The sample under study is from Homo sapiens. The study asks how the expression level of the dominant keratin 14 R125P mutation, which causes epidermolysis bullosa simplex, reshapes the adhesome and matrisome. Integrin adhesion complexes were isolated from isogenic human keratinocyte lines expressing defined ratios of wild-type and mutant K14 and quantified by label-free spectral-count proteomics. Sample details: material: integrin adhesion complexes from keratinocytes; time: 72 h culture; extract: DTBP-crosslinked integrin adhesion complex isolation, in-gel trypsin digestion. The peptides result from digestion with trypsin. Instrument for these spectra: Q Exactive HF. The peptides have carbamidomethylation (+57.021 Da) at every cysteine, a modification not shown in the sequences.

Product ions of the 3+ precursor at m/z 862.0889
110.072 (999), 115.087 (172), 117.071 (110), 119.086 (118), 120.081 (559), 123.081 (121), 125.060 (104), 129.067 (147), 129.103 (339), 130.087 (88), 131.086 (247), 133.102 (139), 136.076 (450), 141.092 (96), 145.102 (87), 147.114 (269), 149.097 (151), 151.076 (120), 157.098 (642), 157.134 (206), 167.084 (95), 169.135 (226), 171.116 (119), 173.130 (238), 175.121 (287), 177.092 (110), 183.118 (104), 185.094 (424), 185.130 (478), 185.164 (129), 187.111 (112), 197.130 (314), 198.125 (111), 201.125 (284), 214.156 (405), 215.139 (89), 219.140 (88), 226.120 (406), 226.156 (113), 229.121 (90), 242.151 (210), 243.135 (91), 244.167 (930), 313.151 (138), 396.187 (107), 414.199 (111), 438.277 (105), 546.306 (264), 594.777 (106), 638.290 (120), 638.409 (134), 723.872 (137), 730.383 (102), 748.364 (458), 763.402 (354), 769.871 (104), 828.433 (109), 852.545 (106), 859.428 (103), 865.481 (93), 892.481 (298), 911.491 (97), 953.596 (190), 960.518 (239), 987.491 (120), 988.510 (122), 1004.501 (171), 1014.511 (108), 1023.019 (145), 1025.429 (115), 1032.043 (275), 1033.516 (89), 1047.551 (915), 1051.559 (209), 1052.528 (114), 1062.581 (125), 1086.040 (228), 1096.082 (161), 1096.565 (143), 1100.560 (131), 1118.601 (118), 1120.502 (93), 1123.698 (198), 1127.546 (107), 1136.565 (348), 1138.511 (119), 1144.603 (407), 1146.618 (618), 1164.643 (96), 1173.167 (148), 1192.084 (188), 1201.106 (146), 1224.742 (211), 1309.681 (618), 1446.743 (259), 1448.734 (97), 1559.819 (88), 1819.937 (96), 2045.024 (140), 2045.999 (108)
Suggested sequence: SPQTYM[+31.9898]DGLLHYVSVISDNSGLR
Reliability: probable
Chemical formula: C111H174N30O39S | Calculated mass: 2583.2275 Da | Error: +6.7 ppm | Bonds covered: 15 of 22 | Neutral mass: 2583.245 Da | Order not shown by the fragments: S1-P2, M6-D7, G8-L9, V15-I16, S17-D18, N19-S20, G21-L22
Peak labels:
imm. H 110.072
y10 1047.551
a2 157.098
y11 1146.618
y12 1309.681
y7 748.364
imm. Y 136.076
b2 185.094
y20++ 1136.565
y1 175.121
y5 546.306
y13 1446.743
y9 960.518
y19++ 1086.040
y21-NH3++ 1192.084
y18++ 1004.501
b3 313.151
y13++ 723.872
b11++ 638.290
b10 1138.511
b9 1025.429
b4 414.199
y15-NH3++ 828.433
y20-H2O++ 1127.546
b4-H2O 396.187
b2-H2O 167.084
y16++ 865.481
b20++ 1120.502
y14 1559.819